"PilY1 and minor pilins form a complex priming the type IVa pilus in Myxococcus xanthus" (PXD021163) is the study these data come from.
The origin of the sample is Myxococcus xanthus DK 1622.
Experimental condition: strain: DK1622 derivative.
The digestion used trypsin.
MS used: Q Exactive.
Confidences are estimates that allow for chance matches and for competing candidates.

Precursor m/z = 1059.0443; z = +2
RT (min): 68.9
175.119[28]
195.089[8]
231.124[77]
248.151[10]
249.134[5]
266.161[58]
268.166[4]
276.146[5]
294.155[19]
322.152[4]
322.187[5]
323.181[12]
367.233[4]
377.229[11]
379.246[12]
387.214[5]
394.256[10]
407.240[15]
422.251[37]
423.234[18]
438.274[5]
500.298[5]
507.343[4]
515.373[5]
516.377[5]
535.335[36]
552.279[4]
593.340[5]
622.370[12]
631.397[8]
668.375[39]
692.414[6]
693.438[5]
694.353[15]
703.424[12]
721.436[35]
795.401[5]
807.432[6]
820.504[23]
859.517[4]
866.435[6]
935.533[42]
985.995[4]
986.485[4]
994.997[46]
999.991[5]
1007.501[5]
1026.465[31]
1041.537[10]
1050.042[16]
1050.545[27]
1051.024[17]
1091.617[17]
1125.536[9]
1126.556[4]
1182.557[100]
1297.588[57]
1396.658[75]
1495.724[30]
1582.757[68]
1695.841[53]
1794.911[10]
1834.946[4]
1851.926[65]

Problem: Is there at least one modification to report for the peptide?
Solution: The answer is yes: carbamidomethylation on C12.

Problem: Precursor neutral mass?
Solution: Take the m/z, subtract 1.00728, multiply what remains by 2, and you get 2116.074 Da.

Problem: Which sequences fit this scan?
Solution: KHGVLSVVDGVC(cam)ATAAETFR (confidence 99%)

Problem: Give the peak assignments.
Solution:
| m/z | ion |
|---|---|
| 175.12 | y1 |
| 322.19 | y2 |
| 423.23 | y3 |
| 552.28 | y4 |
| 694.35 | y6 |
| 795.40 | y7 |
| 866.44 | y8 |
| 1026.47 | y9 |
| 1125.54 | y10 |
| 1182.56 | y11 |
| 1297.59 | y12 |
| 1396.66 | y13 |
| 1495.72 | y14 |
| 1582.76 | y15 |
| 1695.84 | y16 |
| 1794.91 | y17 |
| 1851.93 | y18 |
| 995.00 | y19^2 |
| 266.16 | b2 |
| 323.18 | b3 |
| 422.25 | b4 |
| 535.34 | b5 |
| 622.37 | b6 |
| 721.44 | b7 |
| 820.50 | b8 |
| 935.53 | b9 |
| 1091.62 | b11 |
| 986.00 | y19-18^2 |
| 986.49 | y19-17^2 |
| 248.15 | b2-18 |
| 249.13 | b2-17 |
| 703.42 | b7-18 |
| 394.26 | a4 |
| 507.34 | a5 |
| 693.44 | a7 |
| 1050.04 | precursor-18^2 |
| 195.09 | int HG |
| 294.16 | int HGV |
| 407.24 | int HGVL |
| 1050.55 | precursor-18^2 M+1 |

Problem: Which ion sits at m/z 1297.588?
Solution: The annotation at m/z 1297.588 is y12, which stands for the last 12 residues (DGVCATAAETFR), charge 1+.

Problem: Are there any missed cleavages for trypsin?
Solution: After K1; 1 in total.

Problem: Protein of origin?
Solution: Aminotransferase, class V (MXAN_0256, Q1DFN6), residues 155 to 174.

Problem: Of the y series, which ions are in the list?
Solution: y1, y2, y3, y4, y6, y7, y8, y9, y10, y11, y12, y13, y14, y15, y16, y17, y18 and y19.